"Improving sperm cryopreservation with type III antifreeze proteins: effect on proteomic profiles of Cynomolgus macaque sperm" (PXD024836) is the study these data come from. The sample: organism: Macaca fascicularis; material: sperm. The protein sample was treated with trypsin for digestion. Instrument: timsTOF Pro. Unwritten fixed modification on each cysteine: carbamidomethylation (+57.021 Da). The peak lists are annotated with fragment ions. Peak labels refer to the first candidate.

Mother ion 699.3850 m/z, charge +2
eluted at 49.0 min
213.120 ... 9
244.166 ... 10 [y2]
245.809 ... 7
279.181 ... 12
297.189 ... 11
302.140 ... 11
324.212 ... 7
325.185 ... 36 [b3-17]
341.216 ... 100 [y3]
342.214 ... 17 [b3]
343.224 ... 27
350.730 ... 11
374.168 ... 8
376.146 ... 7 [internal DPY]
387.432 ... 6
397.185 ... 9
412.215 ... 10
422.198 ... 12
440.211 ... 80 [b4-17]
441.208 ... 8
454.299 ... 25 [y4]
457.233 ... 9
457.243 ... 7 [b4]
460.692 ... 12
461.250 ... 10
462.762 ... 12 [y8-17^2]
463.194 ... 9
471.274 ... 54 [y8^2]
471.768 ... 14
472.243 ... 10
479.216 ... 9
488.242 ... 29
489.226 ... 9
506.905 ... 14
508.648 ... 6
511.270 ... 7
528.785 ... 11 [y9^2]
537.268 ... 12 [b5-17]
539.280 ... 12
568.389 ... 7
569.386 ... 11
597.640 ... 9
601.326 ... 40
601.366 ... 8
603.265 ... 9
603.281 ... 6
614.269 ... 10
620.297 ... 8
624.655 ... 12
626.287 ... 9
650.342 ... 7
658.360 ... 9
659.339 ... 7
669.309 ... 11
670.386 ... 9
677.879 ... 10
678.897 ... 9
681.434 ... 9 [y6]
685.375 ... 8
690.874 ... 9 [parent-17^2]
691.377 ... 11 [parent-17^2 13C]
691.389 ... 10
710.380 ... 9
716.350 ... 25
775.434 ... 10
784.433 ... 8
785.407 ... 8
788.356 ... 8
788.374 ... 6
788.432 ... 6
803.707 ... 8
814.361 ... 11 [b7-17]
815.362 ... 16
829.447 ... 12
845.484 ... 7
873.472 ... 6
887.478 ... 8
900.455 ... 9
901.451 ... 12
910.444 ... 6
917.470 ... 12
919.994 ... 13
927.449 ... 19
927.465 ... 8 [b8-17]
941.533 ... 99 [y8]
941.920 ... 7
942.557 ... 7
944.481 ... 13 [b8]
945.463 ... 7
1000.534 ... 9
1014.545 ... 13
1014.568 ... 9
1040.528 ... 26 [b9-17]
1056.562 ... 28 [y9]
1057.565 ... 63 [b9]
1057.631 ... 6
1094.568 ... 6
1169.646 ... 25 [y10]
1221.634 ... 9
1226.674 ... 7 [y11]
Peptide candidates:
  K(carb)GLDPYNILPPK (85%)
  (carb)-KGLDPYNILPPK (5%)
The peaks do not settle the modification site.
Modified residues: carbamylation on K1 | Calculated monoisotopic mass: 1396.7715 Da | Neutral mass: 1396.755 Da | Residues the ladder does not order: P5-Y6, N7-I8, P11-K12